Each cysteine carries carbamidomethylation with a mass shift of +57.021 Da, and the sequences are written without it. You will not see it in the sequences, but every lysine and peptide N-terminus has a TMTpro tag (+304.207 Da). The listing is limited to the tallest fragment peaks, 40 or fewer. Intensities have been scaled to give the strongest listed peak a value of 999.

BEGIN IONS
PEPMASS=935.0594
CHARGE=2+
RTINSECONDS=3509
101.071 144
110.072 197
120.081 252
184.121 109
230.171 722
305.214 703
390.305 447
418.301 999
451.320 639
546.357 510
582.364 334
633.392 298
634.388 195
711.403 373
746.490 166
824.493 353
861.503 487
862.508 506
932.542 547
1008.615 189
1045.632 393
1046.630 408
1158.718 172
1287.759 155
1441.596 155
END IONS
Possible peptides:
  LQSLDALLEMK, 0.99
Modifications: only the fixed ones; Molecular formula: C71[13C]14H147N15[15N]4O24S; Error: +5.6 ppm; Cleavages seen: 10 of 10; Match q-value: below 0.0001; Protein's organism: Mus musculus; Stretches of unproven order: none
What each peak is: 451.320 (y1 +K), 582.364 (y2 +M), 711.403 (y3 +E), 824.493 (y4 +L), 1008.615 (y6 +AL), 418.301 (b1 +L), 546.357 (b2 +Q), 633.392 (b3 +S), 746.490 (b4 +L), 861.503 (b5 +D), 932.542 (b6 +A), 1045.632 (b7 +L), 1158.718 (b8 +L), 1287.759 (b9 +E), 390.305 (a1), 101.071 (Imm-Q), 305.214 (intact tag), 862.508 (b5 isotope), 1046.630 (b7 isotope)

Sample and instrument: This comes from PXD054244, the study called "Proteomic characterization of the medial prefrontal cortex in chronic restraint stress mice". The biological material was derived from Mus musculus. Digestion of the proteins employed trypsin. The instrument used was Orbitrap Fusion Lumos.